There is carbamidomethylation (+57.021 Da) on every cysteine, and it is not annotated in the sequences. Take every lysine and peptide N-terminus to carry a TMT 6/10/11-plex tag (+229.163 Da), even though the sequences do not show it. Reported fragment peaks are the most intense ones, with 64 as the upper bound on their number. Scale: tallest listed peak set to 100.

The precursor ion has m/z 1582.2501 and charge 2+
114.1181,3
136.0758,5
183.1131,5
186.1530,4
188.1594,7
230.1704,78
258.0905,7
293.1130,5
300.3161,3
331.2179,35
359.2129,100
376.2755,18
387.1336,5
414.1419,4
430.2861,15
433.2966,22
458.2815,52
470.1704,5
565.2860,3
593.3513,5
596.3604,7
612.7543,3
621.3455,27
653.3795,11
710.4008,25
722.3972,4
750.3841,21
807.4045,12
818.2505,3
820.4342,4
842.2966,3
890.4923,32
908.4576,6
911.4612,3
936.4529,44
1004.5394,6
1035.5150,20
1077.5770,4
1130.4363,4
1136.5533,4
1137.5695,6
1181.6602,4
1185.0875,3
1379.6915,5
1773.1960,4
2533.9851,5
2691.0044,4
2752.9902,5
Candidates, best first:
1. EVYEGEVTELTPCETENPM(ox)GGYGK | 99%
Modified residues: oxidation on M19
Calculated mass: 3162.4779 Da
Bond coverage: 13 of 23
Neutral mass: 3162.486 Da
Order taken from the database: E9-M19
Marked peaks:
136.0758: Imm-Y
230.1704: cleaved tag
258.0905: internal PC
293.1130: internal YE
331.2179: a1
359.2129: b1
376.2755: y1
387.1336: internal PCE
430.2861: a2
433.2966: y2
458.2815: b2
593.3513: a3
596.3604: y3
621.3455: b3
653.3795: y4
710.4008: y5
750.3841: b4
807.4045: b5
890.4923: y7-CH4SO
908.4576: a6
936.4529: b6
1004.5394: y8-CH4SO
1035.5150: b7
1136.5533: b8

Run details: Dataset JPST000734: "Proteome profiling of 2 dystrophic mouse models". The sample analysed here came from Mus musculus. The sample: strain: C57BL/6 background; material: tibialis anterior muscle; health: mixed: healthy and Duchenne muscular dystrophy models; multiplexed genotypes: wild type, mdx, mdx52 (3 mice each); fraction: IEF fraction 11. The proteins underwent trypsin digestion. Mass spectrometer Q Exactive, fragmentation HCD.